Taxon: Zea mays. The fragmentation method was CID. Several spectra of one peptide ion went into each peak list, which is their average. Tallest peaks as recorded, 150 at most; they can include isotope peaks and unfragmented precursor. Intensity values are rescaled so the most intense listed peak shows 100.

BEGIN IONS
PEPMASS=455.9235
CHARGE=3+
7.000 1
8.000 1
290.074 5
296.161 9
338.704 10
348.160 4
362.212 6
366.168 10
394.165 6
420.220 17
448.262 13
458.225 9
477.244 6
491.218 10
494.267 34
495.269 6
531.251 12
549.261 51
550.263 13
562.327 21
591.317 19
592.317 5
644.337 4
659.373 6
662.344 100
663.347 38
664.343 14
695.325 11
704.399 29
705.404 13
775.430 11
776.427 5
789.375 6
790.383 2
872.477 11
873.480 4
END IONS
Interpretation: KHIDPLLEC[Carbamidomethyl]LK (confidence 0.99)
Modifications: carbamidomethylation on C9
Share of listed intensity explained: 81%
Annotation: 662.344 [y(5)], 549.261 [y(4)], 663.347 [y(5) iso1], 494.267 [b(4)], 704.399 [b(6)], 591.317 [b(5)], 420.220 [y(3)], 664.343 [y(5) iso2], 550.263 [y(4) iso1], 705.404 [b(6) iso1], 531.251 [y(4)-H2O], 872.477 [y(7)], 775.430 [y(6)], 366.168 [internal-HID], 296.161 [b(5)++], 362.212 [b(3)-NH3], 477.244 [b(4)-NH3], 495.269 [b(4) iso1], 290.074 [internal-EC[Carbamidomethyl]], 776.427 [y(6) iso1], 592.317 [b(5) iso1], 644.337 [y(5)-H2O], 873.480 [y(7) iso1]